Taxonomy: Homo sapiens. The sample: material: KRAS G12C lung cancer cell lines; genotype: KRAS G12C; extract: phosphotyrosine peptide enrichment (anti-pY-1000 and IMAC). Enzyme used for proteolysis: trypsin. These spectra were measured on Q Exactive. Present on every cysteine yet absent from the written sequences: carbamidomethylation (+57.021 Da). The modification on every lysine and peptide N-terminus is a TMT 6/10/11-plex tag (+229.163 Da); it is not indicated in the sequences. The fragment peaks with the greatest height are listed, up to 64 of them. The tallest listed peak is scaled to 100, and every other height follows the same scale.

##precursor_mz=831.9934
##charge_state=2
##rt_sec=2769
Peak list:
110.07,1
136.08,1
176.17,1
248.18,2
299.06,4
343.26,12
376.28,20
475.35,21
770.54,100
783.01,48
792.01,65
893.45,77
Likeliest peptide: LHY(+79.97)GLPVVVK
Chance of being right: 90%
Mods: phosphorylation on Y3 | Chemical formula: C71[13C]8H130N15[15N]2O19P | Mass error: +2.8 ppm | Intensity explained: 80% | Backbone bonds with an ion: 4 of 9 | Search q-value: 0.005 | Neutral mass: 1661.972 Da | Order not fixed by the main ion series: H2-L5, P6-V8
Fragment matches: 110.07 immonium H, 136.08 immonium Y, 343.26 b1, 376.28 y1, 475.35 y2, 770.54 y5, 783.01 precursor-H3PO4++, 893.45 b5